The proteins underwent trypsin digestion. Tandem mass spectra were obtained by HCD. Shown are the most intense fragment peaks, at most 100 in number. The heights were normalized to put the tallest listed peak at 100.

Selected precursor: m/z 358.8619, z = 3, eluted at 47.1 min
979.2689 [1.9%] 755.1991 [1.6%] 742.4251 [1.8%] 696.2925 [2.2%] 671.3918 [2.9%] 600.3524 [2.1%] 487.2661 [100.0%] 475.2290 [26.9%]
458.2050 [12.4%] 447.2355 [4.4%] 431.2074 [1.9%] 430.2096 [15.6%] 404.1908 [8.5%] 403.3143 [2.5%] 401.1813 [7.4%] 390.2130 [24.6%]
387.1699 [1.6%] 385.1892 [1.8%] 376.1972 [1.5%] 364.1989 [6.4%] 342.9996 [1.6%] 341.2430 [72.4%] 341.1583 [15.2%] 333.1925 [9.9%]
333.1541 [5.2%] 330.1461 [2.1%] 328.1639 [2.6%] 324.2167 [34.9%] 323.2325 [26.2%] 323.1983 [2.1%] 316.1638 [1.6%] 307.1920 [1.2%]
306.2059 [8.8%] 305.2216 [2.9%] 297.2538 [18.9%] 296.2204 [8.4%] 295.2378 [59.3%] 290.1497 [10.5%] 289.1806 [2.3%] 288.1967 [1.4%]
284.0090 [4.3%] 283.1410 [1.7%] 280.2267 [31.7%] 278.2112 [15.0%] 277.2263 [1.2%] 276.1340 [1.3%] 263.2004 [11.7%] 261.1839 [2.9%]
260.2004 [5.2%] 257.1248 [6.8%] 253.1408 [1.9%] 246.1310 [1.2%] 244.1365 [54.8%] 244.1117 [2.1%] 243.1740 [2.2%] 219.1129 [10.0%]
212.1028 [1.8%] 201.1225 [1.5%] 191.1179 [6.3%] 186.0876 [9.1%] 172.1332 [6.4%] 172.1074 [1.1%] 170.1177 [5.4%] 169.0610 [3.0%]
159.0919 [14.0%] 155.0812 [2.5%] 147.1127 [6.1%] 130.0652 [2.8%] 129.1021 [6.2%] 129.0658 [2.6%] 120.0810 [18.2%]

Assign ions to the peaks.
mz,ion
147.1127,y1 +K
333.1925,y2 +W
390.2130,y3 +G
487.2661,y4 +P
244.1365,y4^2
600.3524,y5 +L
671.3918,y6 +A
742.4251,y7 +A
186.0876,b2 +GQ
333.1541,b3 +F
404.1908,b4 +A
475.2290,b5 +A
129.1021,y1-18
316.1638,y2-17
169.0610,b2-17
387.1699,b4-17
458.2050,b5-17
376.1972,a4
447.2355,a5
155.0812,internal PG
191.1179,internal FA-28
219.1129,internal FA
276.1340,internal QF
290.1497,internal FAA
341.1583,internal PGW
120.0810,Imm-F
159.0919,Imm-W

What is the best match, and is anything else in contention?
GQFAALPGWK
Reliability: near certain, 99%
Alternative assignments: none